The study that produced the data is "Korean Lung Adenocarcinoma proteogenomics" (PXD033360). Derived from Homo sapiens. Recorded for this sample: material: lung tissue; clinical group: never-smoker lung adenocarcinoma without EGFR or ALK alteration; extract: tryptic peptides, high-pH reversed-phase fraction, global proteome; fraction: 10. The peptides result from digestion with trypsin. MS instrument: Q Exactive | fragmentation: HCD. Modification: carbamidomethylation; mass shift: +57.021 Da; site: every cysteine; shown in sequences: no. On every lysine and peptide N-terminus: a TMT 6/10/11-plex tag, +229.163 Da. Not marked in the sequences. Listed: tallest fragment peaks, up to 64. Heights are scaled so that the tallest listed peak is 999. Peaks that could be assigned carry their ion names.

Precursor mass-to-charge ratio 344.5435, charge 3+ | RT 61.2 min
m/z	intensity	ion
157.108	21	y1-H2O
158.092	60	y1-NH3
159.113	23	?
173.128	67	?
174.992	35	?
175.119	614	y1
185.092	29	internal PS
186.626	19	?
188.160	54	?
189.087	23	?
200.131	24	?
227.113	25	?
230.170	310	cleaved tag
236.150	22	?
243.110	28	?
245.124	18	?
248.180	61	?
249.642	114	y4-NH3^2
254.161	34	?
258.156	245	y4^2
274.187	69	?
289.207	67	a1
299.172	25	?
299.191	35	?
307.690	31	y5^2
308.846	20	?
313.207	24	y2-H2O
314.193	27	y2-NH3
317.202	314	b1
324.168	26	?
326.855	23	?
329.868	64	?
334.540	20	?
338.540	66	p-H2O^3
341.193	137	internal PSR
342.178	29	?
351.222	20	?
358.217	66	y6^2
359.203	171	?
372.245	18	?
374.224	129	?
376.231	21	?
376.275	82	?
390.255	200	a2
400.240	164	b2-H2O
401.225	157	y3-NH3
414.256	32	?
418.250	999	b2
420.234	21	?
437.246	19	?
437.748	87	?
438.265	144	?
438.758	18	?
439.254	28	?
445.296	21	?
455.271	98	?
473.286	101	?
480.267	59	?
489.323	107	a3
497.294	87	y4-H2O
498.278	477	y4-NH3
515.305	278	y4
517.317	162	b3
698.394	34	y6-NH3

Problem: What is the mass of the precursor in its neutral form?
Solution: 1030.609 Da, from (m/z − 1.00728) × 3.

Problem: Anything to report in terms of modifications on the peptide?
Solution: No modification to report.

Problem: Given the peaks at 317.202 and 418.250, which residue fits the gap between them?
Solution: Peak-to-peak difference 101.048; matches threonine (T), residue mass 101.048.

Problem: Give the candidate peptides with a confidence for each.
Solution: STVPSRR [very likely, 95%]

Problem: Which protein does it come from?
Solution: LIM domain only protein 7 (LMO7, Q8WWI1), residues 795 to 801.